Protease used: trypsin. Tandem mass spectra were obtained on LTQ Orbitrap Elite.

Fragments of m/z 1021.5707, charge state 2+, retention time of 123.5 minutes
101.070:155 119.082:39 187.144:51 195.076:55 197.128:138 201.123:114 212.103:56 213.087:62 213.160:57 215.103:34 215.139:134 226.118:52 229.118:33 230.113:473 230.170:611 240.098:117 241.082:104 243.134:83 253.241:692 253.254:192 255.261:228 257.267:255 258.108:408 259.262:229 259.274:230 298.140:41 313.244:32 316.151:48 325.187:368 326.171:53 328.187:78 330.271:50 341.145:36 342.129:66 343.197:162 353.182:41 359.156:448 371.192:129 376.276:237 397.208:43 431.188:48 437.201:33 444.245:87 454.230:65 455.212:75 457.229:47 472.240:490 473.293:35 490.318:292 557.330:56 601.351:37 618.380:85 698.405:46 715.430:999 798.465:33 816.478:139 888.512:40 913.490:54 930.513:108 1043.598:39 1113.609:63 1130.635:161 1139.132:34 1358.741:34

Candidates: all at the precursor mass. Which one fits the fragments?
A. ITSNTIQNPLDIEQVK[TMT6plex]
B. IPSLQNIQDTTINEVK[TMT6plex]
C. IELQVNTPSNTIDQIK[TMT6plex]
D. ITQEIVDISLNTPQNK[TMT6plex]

Selected: D, ITQEIVDISLNTPQNK[TMT6plex].

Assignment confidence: 99%
Fragment annotation: {"715.430": "y4", "230.170": "tag ion", "472.240": "b4", "230.113": "int(TQ)", "359.156": "int(TQE)", "258.108": "int(QE)", "325.187": "b3-H2O", "490.318": "y2", "376.276": "y1", "343.197": "b3", "1130.635": "y8", "101.070": "imm Q", "816.478": "y5", "197.128": "b2-H2O", "215.139": "b2", "371.192": "int(QEI)", "240.098": "int(QE-H2O)", "201.123": "int(IS)", "930.513": "y6", "444.245": "a4", "618.380": "y3", "243.134": "int(EI)", "328.187": "int(IVD)", "455.212": "b4-NH3", "454.230": "b4-H2O", "1113.609": "y8-NH3", "213.160": "int(IV)", "212.103": "int(TQ-H2O)", "913.490": "y6-NH3", "326.171": "b3-NH3", "226.118": "int(PQ)", "187.144": "a2", "316.151": "int(DIS)", "457.229": "int(EIVD)", "698.405": "y4-NH3", "298.140": "int(DIS-H2O)", "353.182": "int(QEI-H2O)", "1043.598": "y7", "601.351": "y3-NH3", "341.145": "int(TQE-H2O)", "473.293": "y2-NH3", "1358.741": "y10", "215.103": "int(VD)", "798.465": "y5-H2O", "229.118": "int(DI)"}